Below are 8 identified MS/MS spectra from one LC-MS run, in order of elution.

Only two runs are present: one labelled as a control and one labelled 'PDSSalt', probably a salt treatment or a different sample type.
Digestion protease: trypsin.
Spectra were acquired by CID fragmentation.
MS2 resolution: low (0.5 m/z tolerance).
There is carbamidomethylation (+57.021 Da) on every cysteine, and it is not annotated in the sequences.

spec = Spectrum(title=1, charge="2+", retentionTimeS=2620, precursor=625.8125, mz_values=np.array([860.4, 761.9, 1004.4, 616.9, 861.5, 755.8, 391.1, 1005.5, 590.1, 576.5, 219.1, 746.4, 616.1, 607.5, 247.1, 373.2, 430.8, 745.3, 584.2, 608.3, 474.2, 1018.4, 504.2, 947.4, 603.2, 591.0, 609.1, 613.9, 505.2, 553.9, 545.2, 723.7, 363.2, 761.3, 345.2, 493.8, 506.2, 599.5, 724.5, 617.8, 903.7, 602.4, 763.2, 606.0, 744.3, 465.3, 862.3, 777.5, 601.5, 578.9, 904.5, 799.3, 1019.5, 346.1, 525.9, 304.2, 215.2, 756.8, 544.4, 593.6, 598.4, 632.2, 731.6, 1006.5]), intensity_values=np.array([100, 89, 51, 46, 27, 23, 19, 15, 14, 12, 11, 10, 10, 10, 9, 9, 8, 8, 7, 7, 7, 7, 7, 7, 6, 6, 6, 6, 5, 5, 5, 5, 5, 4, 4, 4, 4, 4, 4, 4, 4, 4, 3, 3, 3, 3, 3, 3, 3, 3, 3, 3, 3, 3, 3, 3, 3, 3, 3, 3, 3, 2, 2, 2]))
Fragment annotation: 345.2 [y(3) +VAR] | 474.2 [y(4) +E] | 545.2 [y(5) +A] | 632.2 [y(6) +S] | 860.4 [y(8) +PM] | 430.8 [y(8)++] | 947.4 [y(9) +S] | 1004.4 [y(10) +G] | 576.5 [y(11)++ +F] | 247.1 [b(2) +VF] | 304.2 [b(3) +G] | 391.1 [b(4) +S] | 777.5 [b(8)] | 1005.5 [b(10) +EV] | 745.3 [y(7)-H2O] | 746.4 [y(7)-NH3] | 373.2 [b(4)-H2O] | 219.1 [a(2)] | 363.2 [a(4)] | 616.9 [p-H2O++] | 861.5 [y(8) isotope] | 1006.5 [b(10) isotope]
Suggested sequence: VFGSPMSAEVAR, high, 99%
PTMs: none; Intensity explained: 55%; Bond coverage: 9 of 11; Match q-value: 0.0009; Neutral mass: 1249.610 Da

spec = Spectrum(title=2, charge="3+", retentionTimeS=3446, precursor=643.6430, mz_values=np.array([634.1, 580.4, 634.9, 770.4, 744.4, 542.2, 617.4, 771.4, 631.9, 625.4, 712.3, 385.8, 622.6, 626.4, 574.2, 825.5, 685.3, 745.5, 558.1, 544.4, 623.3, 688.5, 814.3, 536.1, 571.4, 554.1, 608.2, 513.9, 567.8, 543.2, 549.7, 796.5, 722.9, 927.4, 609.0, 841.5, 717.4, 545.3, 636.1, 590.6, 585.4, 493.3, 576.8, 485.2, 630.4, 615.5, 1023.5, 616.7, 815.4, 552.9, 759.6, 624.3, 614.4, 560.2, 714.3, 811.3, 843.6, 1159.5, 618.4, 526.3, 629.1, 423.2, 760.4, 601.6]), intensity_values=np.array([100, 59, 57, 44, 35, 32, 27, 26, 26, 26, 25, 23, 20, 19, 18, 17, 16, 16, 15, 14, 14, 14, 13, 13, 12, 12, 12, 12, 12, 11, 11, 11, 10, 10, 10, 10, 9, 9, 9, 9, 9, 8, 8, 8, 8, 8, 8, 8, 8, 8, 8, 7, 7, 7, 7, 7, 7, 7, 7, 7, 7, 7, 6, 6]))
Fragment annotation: 526.3 [y(5)] | 770.4 [y(7) +PF] | 385.8 [y(7)++] | 841.5 [y(8) +A] | 549.7 [y(10)++ +EQ] | 585.4 [y(11)++ +A] | 722.9 [y(13)++ +DC] | 1159.5 [b(11)] | 580.4 [b(11)++] | 629.1 [b(12)++ +P] | 759.6 [b(14)++ +FN] | 843.6 [b(16)++ +PA] | 814.3 [b(8)-NH3] | 571.4 [b(11)-H2O++] | 485.2 [b(5) or y(9)++] | 771.4 [y(7) isotope] | 815.4 [b(8)-NH3 isotope]
Suggested sequence: SGLNLDCAEQAPFNPAPK, fairly high, 90%
PTMs: only the fixed ones; Intensity explained: 26%; Bond coverage: 9 of 17; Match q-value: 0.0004; Neutral mass: 1927.907 Da

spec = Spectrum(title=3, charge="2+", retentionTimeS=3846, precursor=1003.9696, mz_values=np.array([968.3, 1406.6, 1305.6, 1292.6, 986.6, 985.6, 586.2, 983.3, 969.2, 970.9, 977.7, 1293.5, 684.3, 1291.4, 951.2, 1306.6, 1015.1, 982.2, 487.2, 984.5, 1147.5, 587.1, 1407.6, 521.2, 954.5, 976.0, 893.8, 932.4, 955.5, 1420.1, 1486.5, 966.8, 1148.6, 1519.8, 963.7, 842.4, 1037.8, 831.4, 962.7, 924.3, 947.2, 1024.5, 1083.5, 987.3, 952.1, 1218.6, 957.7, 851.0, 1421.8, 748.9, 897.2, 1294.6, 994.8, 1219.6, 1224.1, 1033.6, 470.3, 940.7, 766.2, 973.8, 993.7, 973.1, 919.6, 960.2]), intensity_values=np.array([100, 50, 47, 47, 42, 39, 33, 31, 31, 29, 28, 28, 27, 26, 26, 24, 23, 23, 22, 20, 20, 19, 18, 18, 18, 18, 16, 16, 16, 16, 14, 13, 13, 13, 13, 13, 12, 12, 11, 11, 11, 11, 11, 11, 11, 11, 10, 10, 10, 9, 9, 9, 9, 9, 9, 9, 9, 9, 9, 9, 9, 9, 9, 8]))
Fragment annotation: 521.2 [y(4)] | 831.4 [y(6) +FY] | 932.4 [y(7) +T] | 1033.6 [y(8) +T] | 1147.5 [y(9) +N] | 1218.6 [y(10) +A] | 1305.6 [y(11) +S] | 1406.6 [y(12) +T] | 1519.8 [y(13) +I] | 1486.5 [b(14)] | 842.4 [b(9)-H2O] | 684.3 [y(5) or b(7)-H2O] | 994.8 [p-H2O++] | 1148.6 [y(9) isotope] | 1219.6 [y(10) isotope] | 1306.6 [y(11) isotope] | 1407.6 [y(12) isotope]
Suggested sequence: ETADAITSANTTFYTWSK, high, 99%
PTMs: none; Intensity explained: 26%; Bond coverage: 9 of 17; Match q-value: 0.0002; Neutral mass: 2005.925 Da

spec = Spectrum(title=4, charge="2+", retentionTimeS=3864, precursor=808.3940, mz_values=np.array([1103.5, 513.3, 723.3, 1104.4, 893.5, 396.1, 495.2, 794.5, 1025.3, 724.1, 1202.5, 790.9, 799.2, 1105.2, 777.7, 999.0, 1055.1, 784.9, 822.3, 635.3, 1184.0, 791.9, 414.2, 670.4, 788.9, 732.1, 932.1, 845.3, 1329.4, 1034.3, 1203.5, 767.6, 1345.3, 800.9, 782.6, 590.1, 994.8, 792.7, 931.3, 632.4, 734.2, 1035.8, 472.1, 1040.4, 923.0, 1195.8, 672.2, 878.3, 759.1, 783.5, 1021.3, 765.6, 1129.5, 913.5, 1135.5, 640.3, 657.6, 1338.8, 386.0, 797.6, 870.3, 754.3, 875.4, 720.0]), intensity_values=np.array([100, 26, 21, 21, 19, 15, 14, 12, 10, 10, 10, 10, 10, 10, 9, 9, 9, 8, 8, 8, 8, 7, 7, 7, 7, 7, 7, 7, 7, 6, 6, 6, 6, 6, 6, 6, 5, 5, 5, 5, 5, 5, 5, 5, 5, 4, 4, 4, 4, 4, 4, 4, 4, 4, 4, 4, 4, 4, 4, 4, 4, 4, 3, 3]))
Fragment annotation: 723.3 [y(7)] | 822.3 [y(8) +V] | 1103.5 [y(11) +PLA] | 1202.5 [y(12) +V] | 414.2 [b(5)] | 513.3 [b(6) +V] | 794.5 [b(9) +PLA] | 893.5 [b(10) +V] | 590.1 [y(6)-H2O] | 875.4 [y(9)-H2O] | 396.1 [b(5)-H2O] | 799.2 [p-H2O++] | 1104.4 [y(11) isotope] | 1203.5 [y(12) isotope]
Suggested sequence: SLAAAVPLAVDGESSDN, fairly high, 90%
PTMs: none; Intensity explained: 47%; Bond coverage: 4 of 16; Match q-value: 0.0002; Neutral mass: 1614.773 Da

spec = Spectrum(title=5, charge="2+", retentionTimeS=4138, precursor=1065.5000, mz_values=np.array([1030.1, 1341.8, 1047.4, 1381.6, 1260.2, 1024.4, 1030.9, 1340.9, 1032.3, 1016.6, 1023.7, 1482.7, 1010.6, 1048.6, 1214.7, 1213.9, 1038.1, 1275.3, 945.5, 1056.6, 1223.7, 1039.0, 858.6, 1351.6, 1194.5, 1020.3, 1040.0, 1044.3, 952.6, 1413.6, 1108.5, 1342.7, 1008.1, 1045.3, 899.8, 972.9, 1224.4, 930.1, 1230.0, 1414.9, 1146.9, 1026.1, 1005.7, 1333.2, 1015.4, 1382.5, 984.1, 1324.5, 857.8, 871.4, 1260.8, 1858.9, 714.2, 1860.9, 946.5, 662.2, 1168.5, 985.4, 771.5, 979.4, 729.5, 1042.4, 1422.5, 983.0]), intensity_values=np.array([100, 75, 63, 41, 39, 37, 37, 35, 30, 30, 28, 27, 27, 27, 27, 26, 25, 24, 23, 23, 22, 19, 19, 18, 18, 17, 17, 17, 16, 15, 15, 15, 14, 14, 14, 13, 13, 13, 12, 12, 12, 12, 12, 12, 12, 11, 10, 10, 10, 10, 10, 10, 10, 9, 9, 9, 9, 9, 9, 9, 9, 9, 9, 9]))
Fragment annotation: 729.5 [y(7)] | 858.6 [y(8) +E] | 945.5 [y(9) +S] | 1108.5 [y(10) +Y] | 1223.7 [y(11) +D] | 1324.5 [y(12) +T] | 1381.6 [y(13) +G] | 1482.7 [y(14) +T] | 1168.5 [b(11)-NH3] | 1056.6 [p-H2O++] | 946.5 [y(9) isotope] | 1382.5 [y(13) isotope]
Suggested sequence: QGFSDLTGTDYSEGAIELAR, fairly high, 90%
PTMs: none; Intensity explained: 17%; Bond coverage: 8 of 19; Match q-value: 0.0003; Neutral mass: 2128.985 Da

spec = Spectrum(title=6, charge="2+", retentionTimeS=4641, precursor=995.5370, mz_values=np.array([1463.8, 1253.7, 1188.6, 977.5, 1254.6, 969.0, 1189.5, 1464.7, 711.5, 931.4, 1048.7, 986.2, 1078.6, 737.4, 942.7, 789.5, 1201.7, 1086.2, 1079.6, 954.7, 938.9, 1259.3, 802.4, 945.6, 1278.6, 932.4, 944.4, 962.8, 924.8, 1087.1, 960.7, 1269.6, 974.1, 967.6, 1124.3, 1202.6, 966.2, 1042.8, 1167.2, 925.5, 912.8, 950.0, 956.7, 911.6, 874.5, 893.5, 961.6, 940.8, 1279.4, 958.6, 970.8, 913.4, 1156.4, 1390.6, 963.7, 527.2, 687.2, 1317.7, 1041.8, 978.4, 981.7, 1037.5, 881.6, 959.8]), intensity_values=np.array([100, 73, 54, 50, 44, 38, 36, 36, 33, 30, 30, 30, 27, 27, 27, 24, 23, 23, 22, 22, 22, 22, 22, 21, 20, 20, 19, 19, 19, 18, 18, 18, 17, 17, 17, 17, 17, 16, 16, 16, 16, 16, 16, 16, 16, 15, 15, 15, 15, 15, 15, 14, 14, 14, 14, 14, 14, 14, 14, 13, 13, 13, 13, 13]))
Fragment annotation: 687.2 [y(6)] | 913.4 [y(8) +IL] | 1253.7 [y(12)] | 1463.8 [y(14) +PI] | 527.2 [b(5)] | 737.4 [b(7) +PI] | 1390.6 [b(14)] | 1254.6 [y(12) isotope] | 1464.7 [y(14) isotope]
Suggested sequence: LPGCVPIPGADILSPLQDK, fairly high, 90%
PTMs: only the fixed ones; Intensity explained: 23%; Bond coverage: 5 of 18; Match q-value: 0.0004; Neutral mass: 1989.059 Da

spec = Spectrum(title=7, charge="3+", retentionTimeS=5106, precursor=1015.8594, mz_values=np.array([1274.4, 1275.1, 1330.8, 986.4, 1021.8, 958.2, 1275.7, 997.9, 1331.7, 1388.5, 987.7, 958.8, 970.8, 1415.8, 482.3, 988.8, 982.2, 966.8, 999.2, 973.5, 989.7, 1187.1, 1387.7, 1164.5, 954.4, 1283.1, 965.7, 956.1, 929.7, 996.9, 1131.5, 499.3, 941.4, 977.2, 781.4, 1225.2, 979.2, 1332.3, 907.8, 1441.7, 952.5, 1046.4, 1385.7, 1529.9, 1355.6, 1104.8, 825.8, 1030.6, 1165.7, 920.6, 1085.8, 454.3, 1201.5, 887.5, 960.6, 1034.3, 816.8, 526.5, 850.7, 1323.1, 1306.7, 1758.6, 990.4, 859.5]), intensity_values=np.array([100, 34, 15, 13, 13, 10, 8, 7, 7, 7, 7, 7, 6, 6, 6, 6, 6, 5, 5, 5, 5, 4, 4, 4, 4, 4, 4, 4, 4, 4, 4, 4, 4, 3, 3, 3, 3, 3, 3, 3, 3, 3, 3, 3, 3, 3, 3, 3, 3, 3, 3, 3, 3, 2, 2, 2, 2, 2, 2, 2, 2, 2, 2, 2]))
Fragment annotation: 986.4 [y(10)] | 1085.8 [y(11) +V] | 1385.7 [y(14) +GGW] | 1274.4 [y(24)++] | 1330.8 [y(25)++ +I] | 1415.8 [y(27)++ +GI] | 859.5 [b(16)++] | 1030.6 [b(19)++ +GWV] | 482.3 [b(5)-NH3] | 1021.8 [b(19)-H2O++]
Suggested sequence: QSGIIPMLDLAQQQHGGWVPVAAMDAIAK, high, 99%
PTMs: none; Intensity explained: 40%; Bond coverage: 7 of 28; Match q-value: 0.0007; Neutral mass: 3044.556 Da

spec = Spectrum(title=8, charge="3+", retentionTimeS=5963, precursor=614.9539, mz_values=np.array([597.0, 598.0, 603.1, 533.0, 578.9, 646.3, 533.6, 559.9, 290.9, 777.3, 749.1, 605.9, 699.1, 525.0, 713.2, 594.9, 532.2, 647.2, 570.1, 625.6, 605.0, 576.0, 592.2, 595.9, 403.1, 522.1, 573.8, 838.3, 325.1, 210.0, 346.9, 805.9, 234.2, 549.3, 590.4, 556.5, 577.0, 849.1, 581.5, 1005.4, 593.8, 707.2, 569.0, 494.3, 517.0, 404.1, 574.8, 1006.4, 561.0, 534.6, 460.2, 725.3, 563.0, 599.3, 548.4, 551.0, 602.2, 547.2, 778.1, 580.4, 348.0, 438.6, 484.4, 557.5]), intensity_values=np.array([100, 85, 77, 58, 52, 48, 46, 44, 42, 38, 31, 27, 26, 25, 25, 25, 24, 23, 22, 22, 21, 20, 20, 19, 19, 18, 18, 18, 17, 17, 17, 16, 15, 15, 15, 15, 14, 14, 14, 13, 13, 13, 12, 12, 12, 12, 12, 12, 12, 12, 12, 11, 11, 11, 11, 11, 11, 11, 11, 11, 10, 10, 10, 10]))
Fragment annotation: 234.2 [y(2) +SK] | 646.3 [y(6)] | 777.3 [y(7) +M] | 1005.4 [y(9) +EV] | 559.9 [y(10)++ +I] | 625.6 [y(11)++ +M] | 699.1 [y(12)++ +F] | 725.3 [b(6)] | 838.3 [b(7) +I] | 484.4 [b(8)++ +E] | 533.6 [b(9)++ +V] | 599.3 [b(10)++ +M] | 713.2 [b(12)++ +DI] | 749.1 [b(13)++ +A] | 707.2 [b(6)-H2O] | 647.2 [y(6) isotope] | 778.1 [y(7) isotope]
Suggested sequence: EDSDFMIEVMDIALSK, high, 99%
PTMs: none; Intensity explained: 28%; Bond coverage: 10 of 15; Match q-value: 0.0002; Neutral mass: 1841.840 Da